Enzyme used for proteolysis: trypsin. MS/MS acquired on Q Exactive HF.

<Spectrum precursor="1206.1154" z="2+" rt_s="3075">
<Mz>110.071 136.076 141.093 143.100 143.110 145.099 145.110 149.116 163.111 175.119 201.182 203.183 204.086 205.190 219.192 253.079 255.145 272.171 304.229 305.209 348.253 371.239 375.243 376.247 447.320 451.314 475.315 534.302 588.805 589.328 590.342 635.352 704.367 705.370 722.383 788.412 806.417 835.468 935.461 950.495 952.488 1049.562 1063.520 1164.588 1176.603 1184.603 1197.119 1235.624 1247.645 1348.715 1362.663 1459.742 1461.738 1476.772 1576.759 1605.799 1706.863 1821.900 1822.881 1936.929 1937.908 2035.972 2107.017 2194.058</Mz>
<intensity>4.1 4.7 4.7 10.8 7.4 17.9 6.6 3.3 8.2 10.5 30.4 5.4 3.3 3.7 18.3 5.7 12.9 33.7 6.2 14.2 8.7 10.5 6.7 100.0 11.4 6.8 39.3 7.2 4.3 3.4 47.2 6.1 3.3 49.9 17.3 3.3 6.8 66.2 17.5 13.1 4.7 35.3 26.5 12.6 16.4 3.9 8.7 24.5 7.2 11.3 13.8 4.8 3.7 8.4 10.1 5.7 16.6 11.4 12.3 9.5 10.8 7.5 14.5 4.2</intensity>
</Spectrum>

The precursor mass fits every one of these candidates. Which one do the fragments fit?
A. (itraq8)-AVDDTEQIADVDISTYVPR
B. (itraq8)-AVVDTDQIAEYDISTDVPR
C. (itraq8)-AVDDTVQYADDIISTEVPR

A fits best. b and y ions matched in the spectrum: 30 for A, 7 for B and 13 for C.

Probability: 99%
Ion assignments: 376.247 = b1, 835.468 = y7, 705.370 = b4, 590.342 = b3, 475.315 = b2, 1049.562 = y9, 272.171 = y2, 1063.520 = b7, 1235.624 = y11, 935.461 = b6, 722.383 = y6, 1706.863 = y15, 1176.603 = b8, 1362.663 = b10, 950.495 = y8, 255.145 = y2-NH3, 1164.588 = y10, 447.320 = a2, 1821.900 = y16, 1348.715 = y12, 175.119 = y1, 371.239 = y3, 1576.759 = b12, 1936.929 = y17, 1197.119 = prec-H2O^2, 348.253 = a1, 1476.772 = y13, 2035.972 = y18, 534.302 = y4, 1247.645 = b9, 806.417 = b5, 635.352 = y5, 1605.799 = y14, 1459.742 = y13-NH3, 136.076 = immonium Y, 1461.738 = b11, 788.412 = b5-H2O, 704.367 = y6-H2O